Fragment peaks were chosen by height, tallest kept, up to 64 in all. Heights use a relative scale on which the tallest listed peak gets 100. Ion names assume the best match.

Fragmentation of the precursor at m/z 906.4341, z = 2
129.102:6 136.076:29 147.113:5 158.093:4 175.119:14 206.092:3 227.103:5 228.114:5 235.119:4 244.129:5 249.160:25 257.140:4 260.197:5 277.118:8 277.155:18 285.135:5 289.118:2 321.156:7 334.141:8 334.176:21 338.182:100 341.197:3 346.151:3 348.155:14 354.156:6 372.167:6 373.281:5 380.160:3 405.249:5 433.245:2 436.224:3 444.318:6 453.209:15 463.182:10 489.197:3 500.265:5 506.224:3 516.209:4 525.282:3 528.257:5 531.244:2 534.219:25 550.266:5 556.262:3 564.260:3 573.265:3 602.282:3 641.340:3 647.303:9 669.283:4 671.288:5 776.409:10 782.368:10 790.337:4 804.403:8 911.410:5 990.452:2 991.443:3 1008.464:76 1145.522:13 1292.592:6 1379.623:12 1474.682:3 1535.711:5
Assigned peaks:
175.119 → y1 +R
338.182 → y2 +Y
453.209 → y3 +D
669.283 → y5 +TD
782.368 → y6 +L
911.410 → y7 +E
1008.464 → y8 +P
1145.522 → y9 +H
573.265 → y9++
1292.592 → y10 +F
1379.623 → y11 +S
1535.711 → y13 +GV
277.155 → b2 +YL
334.176 → b3 +G
433.245 → b4 +V
804.403 → b7 +SFH
1474.682 → b13
158.093 → y1-NH3
321.156 → y2-NH3
990.452 → y8-H2O
991.443 → y8-NH3
564.260 → y9-H2O++
249.160 → a2
405.249 → a4
776.409 → a7
227.103 → int(PE)
235.119 → int(HP)
244.129 → int(GVS)
257.140 → int(FH-CO)
285.135 → int(FH)
354.156 → int(SFH-H2O)
372.167 → int(SFH)
556.262 → int(PELTD)
671.288 → int(PELTDD)
136.076 → imm Y
Best candidate: YLGVSFHPELTDDYR, 0.99
Mods: none | Elemental formula: C83H118N20O26 | Error: +0.6 ppm | Matched intensity: 73% | Neutral mass: 1810.854 Da | Stretches of unproven order: Y1-L2, T11-D12

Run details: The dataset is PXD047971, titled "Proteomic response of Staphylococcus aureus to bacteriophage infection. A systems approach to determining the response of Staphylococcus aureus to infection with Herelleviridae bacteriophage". The origin of the sample is Staphylococcus aureus. Conditions of this sample: strain: SA191REV (sequence type 239); material: cells; medium: LB. Digestion was done with trypsin. These spectra were measured on Q Exactive HF.